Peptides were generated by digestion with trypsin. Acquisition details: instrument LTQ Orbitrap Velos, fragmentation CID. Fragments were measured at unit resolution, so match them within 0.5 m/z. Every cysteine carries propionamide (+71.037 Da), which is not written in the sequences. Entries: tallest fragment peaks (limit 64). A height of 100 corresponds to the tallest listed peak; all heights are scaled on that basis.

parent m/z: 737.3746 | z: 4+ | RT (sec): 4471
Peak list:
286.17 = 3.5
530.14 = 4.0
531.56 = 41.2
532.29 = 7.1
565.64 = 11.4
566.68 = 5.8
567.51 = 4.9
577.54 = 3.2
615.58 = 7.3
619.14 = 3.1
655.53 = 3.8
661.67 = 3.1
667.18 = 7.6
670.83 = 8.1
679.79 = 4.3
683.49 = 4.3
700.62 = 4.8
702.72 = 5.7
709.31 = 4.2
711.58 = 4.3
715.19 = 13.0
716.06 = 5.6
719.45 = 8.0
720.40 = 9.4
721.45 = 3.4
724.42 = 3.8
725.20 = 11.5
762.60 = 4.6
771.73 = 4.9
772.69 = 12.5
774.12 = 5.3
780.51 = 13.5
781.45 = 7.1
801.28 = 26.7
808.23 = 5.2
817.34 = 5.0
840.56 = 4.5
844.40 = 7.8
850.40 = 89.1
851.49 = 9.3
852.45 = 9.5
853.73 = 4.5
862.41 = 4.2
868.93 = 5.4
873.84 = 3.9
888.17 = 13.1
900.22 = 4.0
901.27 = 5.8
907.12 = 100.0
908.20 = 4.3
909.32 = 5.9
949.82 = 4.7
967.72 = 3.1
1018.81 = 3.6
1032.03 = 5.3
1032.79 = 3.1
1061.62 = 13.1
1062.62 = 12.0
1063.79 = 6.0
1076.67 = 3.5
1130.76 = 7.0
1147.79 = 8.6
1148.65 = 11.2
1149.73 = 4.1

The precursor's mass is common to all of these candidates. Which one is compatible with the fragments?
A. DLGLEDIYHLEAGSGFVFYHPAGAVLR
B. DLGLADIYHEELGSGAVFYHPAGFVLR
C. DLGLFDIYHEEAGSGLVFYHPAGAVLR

Answer C: DLGLFDIYHEEAGSGLVFYHPAGAVLR. The matched b and y ions number 11 for A, 7 for B and 22 for C.

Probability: 0.99
Explained peaks: 286.17 is b3; 670.83 is y19+++; 683.49 is y7; 700.62 is y13++; 725.20 is y20+++; 772.69 is y15++; 801.28 is y22+++; 850.40 is y23+++ or b16-H2O++; 888.17 is y24+++; 907.12 is y25+++